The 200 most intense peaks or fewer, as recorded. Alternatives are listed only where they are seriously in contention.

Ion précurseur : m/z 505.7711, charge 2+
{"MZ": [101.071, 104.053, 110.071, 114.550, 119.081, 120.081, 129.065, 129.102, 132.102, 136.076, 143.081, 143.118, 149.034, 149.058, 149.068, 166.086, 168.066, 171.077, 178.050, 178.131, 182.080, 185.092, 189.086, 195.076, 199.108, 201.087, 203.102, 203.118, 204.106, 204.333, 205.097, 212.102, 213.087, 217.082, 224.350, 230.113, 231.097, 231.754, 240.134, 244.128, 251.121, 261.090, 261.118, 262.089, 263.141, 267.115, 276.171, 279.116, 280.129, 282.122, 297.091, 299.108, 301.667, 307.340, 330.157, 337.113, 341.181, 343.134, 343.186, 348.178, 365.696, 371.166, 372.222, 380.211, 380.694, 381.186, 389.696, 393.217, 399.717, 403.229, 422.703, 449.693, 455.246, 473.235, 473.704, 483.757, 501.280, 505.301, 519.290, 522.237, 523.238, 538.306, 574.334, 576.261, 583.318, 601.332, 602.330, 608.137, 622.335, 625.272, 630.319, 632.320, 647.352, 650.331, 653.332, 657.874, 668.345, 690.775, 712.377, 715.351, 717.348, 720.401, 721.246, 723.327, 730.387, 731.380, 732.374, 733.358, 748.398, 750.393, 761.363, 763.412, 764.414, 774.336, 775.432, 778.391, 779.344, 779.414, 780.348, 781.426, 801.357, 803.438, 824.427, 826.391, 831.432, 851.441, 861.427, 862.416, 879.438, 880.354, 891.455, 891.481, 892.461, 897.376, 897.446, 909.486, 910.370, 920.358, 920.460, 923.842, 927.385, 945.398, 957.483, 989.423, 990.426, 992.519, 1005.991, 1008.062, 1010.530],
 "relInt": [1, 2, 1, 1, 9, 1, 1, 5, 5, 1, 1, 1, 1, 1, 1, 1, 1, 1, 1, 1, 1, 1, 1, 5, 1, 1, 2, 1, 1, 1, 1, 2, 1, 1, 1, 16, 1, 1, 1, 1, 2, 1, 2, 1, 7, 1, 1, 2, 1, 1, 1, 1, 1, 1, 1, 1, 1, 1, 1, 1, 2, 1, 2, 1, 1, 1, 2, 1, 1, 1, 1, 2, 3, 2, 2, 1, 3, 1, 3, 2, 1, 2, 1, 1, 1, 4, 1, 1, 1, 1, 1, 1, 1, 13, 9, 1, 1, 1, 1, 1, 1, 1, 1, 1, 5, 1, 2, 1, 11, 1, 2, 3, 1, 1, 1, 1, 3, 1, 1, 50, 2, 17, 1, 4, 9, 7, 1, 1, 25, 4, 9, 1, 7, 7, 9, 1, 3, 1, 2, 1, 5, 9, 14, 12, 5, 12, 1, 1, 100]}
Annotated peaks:
* 132.102 = y1
* 263.141 = y2
* 538.306 = y4
* 653.332 = y5
* 781.426 = y6
* 909.486 = y7
* 455.246 = y7++
* 230.113 = b2
* 473.235 = b4
* 601.332 = b5
* 748.398 = b6
* 879.438 = b7
* 763.412 = y6-H2O
* 891.481 = y7-H2O
* 212.102 = b2-H2O
* 213.087 = b2-NH3
* 341.181 = b3-NH3
* 583.318 = b5-H2O
* 730.387 = b6-H2O
* 365.696 = b6-H2O++
* 861.427 = b7-H2O
* 862.416 = b7-NH3
* 720.401 = a6
* 851.441 = a7
* 1010.530 = precursor
* 372.222 = int. KDK
* 519.290 = int. KDKF
* 522.237 = int. DKFM
* 101.071 = immonium Q
* 104.053 = immonium M
* 120.081 = immonium F
* 523.238 = int. DKFM iso1
* 602.330 = b5 iso1
* 764.414 = y6-H2O iso1
Candidate sequences: {"TQKDKFML": "high, 99%"}
Modified residues: none
Formula: C45H75N11O13S
Calculated mass: 1009.5267 Da
Explained intensity: 53%
Bonds covered: 7 of 7
Source protein: Golgin subfamily A member 3 (GOLGA3, Q08378)
Species: Homo sapiens

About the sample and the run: The sample was prepared from Homo sapiens. Sample conditions: strain: C8166; material: T cell line cells; treatment: HIV-1 IIIB infection; extract: HLA class I-bound peptides (W6/32 immunoprecipitation). Protease digestion: not performed. Instrument = Orbitrap Fusion Lumos.